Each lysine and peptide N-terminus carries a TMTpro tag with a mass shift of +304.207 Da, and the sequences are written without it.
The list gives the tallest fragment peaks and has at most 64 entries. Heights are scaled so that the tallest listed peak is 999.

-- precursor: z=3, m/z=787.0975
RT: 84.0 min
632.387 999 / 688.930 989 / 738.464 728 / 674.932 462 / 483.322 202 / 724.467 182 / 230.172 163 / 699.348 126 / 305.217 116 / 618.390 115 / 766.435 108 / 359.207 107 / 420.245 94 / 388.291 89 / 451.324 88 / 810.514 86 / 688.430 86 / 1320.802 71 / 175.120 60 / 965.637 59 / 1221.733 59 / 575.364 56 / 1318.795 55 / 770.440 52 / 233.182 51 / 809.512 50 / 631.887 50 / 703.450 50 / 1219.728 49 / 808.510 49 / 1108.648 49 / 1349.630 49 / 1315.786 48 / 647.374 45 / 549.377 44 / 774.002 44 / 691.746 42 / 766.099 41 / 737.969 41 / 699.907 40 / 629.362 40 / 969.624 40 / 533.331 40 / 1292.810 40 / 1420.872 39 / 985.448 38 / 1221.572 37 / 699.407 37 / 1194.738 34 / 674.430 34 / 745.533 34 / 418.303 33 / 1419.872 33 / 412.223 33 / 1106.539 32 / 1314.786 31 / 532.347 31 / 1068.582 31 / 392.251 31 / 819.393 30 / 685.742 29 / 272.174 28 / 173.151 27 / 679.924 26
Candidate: SLKFNLM[Oxidation]SDAPGDSPR
Reliability: strong
Chemical formula: C90[13C]14H169N23[15N]4O32S
Mass error: +8.8 ppm
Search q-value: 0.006
Protein match: Protocadherin 1 (Pcdh1, F7BJK1)
Observed mass: 2358.271 Da
Residues the ladder does not order: L2-D9, A10-D13
Matched peaks: y1 (175.120) | y2 (272.174) | y3 (359.207) | y7 (699.348) | b1 (392.251) | intact tag (305.217)

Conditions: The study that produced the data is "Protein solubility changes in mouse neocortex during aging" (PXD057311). The specimen is from Mus musculus. Conditions of this sample: run type: fraction series; material: neocortex; fraction: basic pH fraction 20. The digest was prepared with trypsin. Peptides were fragmented with HCD and the spectra were recorded on Orbitrap Exploris 480.